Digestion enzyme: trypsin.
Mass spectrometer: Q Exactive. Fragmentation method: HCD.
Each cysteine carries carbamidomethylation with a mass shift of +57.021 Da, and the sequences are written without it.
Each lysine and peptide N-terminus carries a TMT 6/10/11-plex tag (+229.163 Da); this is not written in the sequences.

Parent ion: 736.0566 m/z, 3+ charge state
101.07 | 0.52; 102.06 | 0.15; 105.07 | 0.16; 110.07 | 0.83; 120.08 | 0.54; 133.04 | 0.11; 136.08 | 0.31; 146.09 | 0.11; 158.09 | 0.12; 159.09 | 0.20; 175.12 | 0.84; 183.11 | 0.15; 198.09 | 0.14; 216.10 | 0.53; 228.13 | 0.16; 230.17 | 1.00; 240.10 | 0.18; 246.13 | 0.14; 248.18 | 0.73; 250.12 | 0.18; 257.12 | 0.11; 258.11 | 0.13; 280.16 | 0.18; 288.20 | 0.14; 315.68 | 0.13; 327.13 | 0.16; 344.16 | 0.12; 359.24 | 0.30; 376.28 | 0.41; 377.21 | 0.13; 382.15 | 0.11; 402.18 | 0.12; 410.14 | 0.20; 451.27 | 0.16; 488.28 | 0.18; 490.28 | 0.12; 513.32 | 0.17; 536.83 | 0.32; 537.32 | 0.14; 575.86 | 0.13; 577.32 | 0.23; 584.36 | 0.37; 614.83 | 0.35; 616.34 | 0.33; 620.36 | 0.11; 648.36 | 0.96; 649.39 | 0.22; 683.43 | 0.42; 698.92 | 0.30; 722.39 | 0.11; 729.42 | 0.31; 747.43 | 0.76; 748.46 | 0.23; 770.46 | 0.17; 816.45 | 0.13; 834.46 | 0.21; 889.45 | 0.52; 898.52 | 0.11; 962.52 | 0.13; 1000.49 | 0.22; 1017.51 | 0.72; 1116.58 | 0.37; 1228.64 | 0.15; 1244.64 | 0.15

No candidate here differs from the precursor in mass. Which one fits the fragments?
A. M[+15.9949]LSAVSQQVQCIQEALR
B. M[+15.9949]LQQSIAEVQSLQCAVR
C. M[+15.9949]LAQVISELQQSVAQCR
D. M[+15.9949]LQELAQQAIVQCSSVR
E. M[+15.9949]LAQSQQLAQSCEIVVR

A (M[+15.9949]LSAVSQQVQCIQEALR).

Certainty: 0.99
Peak identities: 101.07 imm(Q), 102.06 imm(E), 133.04 imm(C(cam)), 158.09 y1-NH3, 175.12 y1, 230.17 tag ion, 288.20 y2, 344.16 internal SQQ, 359.24 y3, 377.21 b1, 402.18 internal QCI, 488.28 y4, 513.32 b3-CH4SO, 577.32 b3, 584.36 b4-CH4SO, 616.34 y5, 620.36 a4, 648.36 b4, 683.43 b5-CH4SO, 729.42 y6, 747.43 b5, 770.46 b6-CH4SO, 816.45 b6-H2O, 834.46 b6, 889.45 y7, 898.52 b7-CH4SO, 962.52 b7, 1000.49 y8-NH3, 1017.51 y8, 1116.58 y9, 1244.64 y10